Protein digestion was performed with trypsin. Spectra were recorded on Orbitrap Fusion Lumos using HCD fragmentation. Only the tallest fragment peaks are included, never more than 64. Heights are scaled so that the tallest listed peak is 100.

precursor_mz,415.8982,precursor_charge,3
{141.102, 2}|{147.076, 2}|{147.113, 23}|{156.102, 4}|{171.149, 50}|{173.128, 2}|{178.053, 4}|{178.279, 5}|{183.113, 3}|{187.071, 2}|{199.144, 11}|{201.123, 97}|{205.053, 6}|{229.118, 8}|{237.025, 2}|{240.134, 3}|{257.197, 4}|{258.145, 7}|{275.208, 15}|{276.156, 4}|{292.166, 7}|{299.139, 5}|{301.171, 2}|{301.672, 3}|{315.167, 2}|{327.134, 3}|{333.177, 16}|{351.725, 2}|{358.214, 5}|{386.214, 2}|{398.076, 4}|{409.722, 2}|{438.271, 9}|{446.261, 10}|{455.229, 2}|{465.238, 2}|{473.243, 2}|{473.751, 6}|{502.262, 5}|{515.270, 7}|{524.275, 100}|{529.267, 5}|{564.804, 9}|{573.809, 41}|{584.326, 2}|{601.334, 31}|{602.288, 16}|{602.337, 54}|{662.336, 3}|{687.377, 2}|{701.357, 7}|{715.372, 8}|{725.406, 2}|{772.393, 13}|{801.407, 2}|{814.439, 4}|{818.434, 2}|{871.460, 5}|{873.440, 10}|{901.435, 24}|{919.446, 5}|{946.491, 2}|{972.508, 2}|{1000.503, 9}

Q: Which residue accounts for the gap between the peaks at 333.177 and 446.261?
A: The distance between the peaks is 113.084, which fits the residue mass of leucine or isoleucine (L/I), 113.084.

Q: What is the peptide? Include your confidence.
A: VVTQRSEIGEK
Probability correct: 99%

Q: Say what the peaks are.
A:
524.275 y9++
201.123 int(VT)
171.149 a2
573.809 y10++
147.113 y1
333.177 y3
199.144 b2
446.261 y4
564.804 y10-H2O++
515.270 y9-H2O++
258.145 y2-H2O
473.751 y8++
276.156 y2
662.336 y6
183.113 int(VT-H2O)
818.434 y7
801.407 y7-NH3
946.491 y8
473.243 int(TQRS)
386.214 int(TQR)
465.238 y8-NH3++
187.071 int(GE)
409.722 y7++
173.128 int(VT-CO)
315.167 y3-H2O

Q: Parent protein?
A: Centrosomal protein of 170 kDa (CEP170, Q5SW79, Homo sapiens), residues 662 to 672.

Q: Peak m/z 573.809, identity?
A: Ion: y10++. m/z: 573.809. Corresponds to the last 10 residues (VTQRSEIGEK), charge 2+.

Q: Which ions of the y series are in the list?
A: y1, y2, y3, y4, y6, y7, y8, y9 and y10.